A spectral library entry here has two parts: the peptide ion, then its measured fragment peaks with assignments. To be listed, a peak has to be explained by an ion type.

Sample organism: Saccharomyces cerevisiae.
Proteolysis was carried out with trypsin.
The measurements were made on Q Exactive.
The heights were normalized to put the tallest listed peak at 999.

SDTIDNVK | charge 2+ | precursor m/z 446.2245
72.081 260 immonium V
74.061 502 immonium T
84.081 260 immonium K-17
86.097 358 immonium L/I
87.056 173 immonium N
88.040 107 immonium D
129.102 340 y1-18
130.086 251 y1-17
147.112 401 y1
175.071 781 a2
187.143 356 TI-28 internal
189.086 46 DT-28 internal
197.128 57 TI-18 internal
199.070 29 DT-18 internal
203.066 851 b2
215.139 150 TI internal
217.081 35 DT internal
230.077 238 DN internal
246.180 157 y2
286.103 144 b3-18
294.670 40 y5^2
304.113 162 b3
312.154 29 DTI-18 internal
329.145 41 DNV internal
330.164 52 DTI internal
336.191 32 y6-18^2
343.160 167 IDN internal
343.197 94 y3-17
360.222 235 y3
393.703 135 y7-18^2
399.186 37 b4-18
437.219 37 p-18^2
444.208 113 TIDN internal
458.224 57 y4-17
475.250 999 y4
588.333 729 y5
671.373 39 y6-18
689.380 789 y6
786.393 44 y7-18
804.400 113 y7
P(correct): 0.99